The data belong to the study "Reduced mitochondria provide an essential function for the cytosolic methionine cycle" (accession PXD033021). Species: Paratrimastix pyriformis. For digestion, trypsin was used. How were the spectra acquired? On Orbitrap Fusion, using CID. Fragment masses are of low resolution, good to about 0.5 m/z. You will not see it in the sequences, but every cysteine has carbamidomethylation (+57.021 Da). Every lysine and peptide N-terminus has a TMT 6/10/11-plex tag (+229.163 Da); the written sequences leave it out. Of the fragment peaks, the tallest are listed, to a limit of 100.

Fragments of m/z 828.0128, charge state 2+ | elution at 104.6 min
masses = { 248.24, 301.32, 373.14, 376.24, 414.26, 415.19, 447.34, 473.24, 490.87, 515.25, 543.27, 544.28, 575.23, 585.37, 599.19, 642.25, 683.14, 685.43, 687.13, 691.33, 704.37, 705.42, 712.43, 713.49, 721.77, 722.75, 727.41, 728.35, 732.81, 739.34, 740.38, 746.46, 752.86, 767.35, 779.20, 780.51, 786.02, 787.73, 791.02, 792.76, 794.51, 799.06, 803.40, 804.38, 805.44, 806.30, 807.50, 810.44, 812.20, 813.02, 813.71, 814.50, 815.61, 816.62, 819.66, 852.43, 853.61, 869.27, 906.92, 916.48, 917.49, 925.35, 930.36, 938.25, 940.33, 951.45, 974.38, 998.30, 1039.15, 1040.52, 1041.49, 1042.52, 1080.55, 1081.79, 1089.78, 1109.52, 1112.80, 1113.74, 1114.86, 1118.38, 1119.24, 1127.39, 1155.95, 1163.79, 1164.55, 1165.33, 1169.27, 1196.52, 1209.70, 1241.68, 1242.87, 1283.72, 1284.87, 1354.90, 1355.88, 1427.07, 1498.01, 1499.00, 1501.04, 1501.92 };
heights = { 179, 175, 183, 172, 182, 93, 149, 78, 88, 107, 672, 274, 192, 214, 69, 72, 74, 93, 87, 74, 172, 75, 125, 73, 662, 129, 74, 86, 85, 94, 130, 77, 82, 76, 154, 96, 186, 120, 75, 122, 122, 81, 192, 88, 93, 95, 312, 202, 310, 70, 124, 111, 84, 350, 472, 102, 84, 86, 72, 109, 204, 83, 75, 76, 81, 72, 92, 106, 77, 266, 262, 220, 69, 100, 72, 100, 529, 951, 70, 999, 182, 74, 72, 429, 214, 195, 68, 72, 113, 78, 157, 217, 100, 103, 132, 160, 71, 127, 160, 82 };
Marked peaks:
ion	m/z
y1	376.24
y2	447.34
y3	575.23
y4	704.37
y5	803.40
y6	916.48
y8	1112.80
y9	1241.68
y10	1354.90
b1	301.32
b2	414.26
b3	543.27
b5	739.34
b6	852.43
b7	951.45
b8	1080.55
a3	515.25
b3 isotope	544.28
y4 isotope	705.42
y5 isotope	804.38
Proposed peptide: ALEPVLVEQAK, near certain, 99%
Molecular formula: C70[13C]8H133N15[15N]2O21 | Precursor mass error: +2.4 ppm | Share of listed intensity explained: 22% | Bonds covered: 9 of 10 | Source protein: Dynein heavy chain 6 (PAPYR_5075, A0ABQ8UIG7) | Taxon: Paratrimastix pyriformis | Precursor neutral mass: 1654.011 Da | Residues whose order the peaks leave open: P4-V5